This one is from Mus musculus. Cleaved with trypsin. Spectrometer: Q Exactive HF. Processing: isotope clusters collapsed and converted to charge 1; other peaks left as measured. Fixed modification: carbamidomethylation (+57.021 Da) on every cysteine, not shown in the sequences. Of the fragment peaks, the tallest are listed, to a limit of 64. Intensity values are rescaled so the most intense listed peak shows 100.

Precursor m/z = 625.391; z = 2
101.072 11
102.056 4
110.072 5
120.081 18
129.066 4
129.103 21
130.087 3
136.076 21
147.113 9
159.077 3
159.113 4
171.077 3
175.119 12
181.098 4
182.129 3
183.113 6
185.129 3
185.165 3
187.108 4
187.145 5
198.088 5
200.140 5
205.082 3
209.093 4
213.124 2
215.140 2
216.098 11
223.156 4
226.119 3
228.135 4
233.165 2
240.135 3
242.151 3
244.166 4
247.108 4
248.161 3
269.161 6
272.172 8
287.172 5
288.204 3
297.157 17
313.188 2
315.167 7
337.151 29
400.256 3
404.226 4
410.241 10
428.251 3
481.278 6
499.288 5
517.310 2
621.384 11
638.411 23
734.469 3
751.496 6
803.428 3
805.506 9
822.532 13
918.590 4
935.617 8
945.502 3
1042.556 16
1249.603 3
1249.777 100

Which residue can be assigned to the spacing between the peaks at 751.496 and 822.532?
Subtraction gives 71.036, which matches the residue mass of alanine (A) (71.037).

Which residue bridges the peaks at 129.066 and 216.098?
The gap comes to 87.032. The residue that fits is serine (S), residue mass 87.032.

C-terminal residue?
That is arginine (R).

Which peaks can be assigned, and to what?
101.072 -> a2 | 129.066 -> b2 | 175.119 -> y1 | 198.088 -> b3-H2O | 216.098 -> b3 | 272.172 -> y2 | 287.172 -> a4 | 297.157 -> b4-H2O | 315.167 -> b4 | 400.256 -> a5 | 410.241 -> b5-H2O | 428.251 -> b5 | 481.278 -> b6-H2O | 499.288 -> b6 | 621.384 -> y5-NH3 | 638.411 -> y5 | 734.469 -> y6-NH3 | 751.496 -> y6 | 805.506 -> y7-NH3 | 822.532 -> y7 | 918.590 -> y8-NH3 | 935.617 -> y8 | 1249.777 -> p

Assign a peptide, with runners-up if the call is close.
GASVLALPLRPR - 99%

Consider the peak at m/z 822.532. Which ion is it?
The m/z 822.532 peak is y7, meaning the last 7 residues (ALPLRPR), charge 1+.

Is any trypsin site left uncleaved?
Missed sites: 0.

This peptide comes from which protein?
Ribosomal oxygenase 1 (Riox1, Q9JJF3), residues 30 to 41.

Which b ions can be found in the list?
b2, b3, b4, b5 and b6.